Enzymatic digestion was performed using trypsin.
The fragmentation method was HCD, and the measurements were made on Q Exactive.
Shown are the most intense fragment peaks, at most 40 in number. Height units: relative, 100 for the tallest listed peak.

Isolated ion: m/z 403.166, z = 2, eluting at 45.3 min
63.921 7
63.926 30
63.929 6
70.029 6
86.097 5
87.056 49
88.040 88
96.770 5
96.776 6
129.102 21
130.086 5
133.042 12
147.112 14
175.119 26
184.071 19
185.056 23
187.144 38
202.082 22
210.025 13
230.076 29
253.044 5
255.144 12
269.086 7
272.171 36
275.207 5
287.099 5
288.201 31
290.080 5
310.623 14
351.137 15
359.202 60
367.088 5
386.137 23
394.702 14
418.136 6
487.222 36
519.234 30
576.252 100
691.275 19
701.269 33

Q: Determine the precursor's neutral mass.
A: From (m/z − 1.00728) × 2 we get 804.317 Da.

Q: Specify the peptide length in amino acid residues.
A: It has 7 residues.

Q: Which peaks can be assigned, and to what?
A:
87.06  a1
88.04  immonium D
133.04  immonium C(cam)
175.12  y1
202.08  a2
230.08  b2
255.14  y2-NH3
269.09  b3-H2O
272.17  y2
287.10  b3
359.20  y3
519.23  y4
576.25  y5
691.28  y6

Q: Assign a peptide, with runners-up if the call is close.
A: NDGC[Carbamidomethyl]SPR (99%)

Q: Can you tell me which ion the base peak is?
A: What appears at m/z 576.252 is y5, namely the last 5 residues (GCSPR), charge 1+.

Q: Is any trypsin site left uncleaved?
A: No, none.